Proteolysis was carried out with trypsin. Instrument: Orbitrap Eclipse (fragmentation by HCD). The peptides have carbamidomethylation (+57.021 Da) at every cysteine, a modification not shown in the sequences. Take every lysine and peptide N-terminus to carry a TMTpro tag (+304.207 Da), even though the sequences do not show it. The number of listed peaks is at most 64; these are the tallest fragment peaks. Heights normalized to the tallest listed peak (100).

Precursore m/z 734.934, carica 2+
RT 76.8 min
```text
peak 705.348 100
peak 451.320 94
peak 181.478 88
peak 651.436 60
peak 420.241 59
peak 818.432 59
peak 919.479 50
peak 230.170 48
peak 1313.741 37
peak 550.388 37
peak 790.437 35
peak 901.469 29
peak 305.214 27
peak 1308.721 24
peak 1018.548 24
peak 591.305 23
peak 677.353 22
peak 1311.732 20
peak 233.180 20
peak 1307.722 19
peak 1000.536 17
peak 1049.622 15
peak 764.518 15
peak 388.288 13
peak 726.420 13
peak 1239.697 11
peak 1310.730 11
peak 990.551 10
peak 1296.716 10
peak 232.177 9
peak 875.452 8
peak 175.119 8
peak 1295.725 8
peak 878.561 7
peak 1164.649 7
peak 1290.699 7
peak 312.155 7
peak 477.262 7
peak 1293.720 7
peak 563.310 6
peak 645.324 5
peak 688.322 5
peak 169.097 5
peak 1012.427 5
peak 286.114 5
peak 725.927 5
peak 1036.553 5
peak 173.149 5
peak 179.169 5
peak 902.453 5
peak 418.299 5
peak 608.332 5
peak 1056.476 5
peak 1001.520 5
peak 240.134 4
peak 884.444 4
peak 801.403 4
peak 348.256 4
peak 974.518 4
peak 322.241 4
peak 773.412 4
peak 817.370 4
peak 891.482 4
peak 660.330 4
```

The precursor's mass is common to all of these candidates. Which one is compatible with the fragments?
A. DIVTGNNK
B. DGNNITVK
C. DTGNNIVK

The answer is B, DGNNITVK. How many b and y ions does each candidate match? 4 for A, 13 for B and 6 for C.

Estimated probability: 99%
Peak identities:
b(4): 705.348
y(1): 451.320
y(3): 651.436
b(1): 420.241
b(5): 818.432
b(6): 919.479
y(2): 550.388
a(5): 790.437
b(6)-H2O: 901.469
whole tag: 305.214
b(7): 1018.548
b(3): 591.305
a(4): 677.353
b(7)-H2O: 1000.536
y(7): 1049.622
y(4): 764.518
p-NH3++: 726.420
a(7): 990.551
y(5): 878.561
b(2): 477.262
a(3): 563.310
b(4)-NH3: 688.322
GNN internal: 286.114
p-H2O++: 725.927
b(6)-NH3: 902.453
b(7)-NH3: 1001.520
b(5)-NH3: 801.403
a(6): 891.482